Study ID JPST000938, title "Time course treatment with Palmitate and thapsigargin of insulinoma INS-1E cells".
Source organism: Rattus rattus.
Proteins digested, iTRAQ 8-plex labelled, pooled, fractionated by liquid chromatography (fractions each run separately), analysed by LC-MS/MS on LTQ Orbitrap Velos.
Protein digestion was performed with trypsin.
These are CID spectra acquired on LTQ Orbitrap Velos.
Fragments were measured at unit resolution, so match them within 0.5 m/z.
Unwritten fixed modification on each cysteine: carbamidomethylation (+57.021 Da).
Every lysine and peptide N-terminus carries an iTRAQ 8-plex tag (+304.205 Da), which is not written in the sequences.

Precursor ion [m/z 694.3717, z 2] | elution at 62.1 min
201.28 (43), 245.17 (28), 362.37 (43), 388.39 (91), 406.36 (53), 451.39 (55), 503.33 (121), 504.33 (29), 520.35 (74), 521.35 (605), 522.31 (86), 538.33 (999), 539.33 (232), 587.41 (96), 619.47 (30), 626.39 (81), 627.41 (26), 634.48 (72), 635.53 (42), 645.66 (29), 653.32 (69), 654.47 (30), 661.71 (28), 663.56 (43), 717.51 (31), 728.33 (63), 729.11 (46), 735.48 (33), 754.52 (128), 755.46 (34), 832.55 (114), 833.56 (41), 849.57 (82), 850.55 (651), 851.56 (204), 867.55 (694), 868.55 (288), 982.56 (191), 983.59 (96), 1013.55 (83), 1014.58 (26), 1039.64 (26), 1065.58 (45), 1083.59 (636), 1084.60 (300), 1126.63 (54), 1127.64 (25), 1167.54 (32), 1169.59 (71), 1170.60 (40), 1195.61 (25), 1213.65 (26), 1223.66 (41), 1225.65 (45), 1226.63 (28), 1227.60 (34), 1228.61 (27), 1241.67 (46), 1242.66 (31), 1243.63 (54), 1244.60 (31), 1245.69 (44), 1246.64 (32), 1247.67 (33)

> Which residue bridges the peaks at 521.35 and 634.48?
Gap 113.13: leucine or isoleucine (L/I), residue mass 113.08.

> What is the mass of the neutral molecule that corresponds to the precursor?
1386.729 Da, i.e. (m/z − 1.00728) × 2.

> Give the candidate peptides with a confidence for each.
TDLTDYLSR (0.99)

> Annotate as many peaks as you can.
538.33 (y4+); 867.55 (y7+); 850.55 (b5+); 521.35 (b2+); 868.55 (y7+ iso1); 539.33 (y4+ iso1); 851.56 (b5+ iso1); 982.56 (y8+); 754.52 (y6+); 503.33 (b2-H2O+); 832.55 (b5-H2O+); 983.59 (y8+ iso1); 522.31 (b2+ iso1); 1013.55 (b6+); 849.57 (y7-H2O+); 520.35 (y4-H2O+); 634.48 (b3+); 653.32 (y5+); 1126.63 (b7+); 406.36 (b1+); 833.56 (b5-H2O+ iso1); 755.46 (y6+ iso1); 735.48 (b4+); 717.51 (b4-H2O+); 654.47 (y5+ iso1); 245.17 (y2-NH3+); 1014.58 (b6+ iso1); 1213.65 (b8+); 1127.64 (b7+ iso1); 1195.61 (b8-H2O+)

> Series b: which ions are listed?
b1, b2, b3, b4, b5, b6, b7 and b8.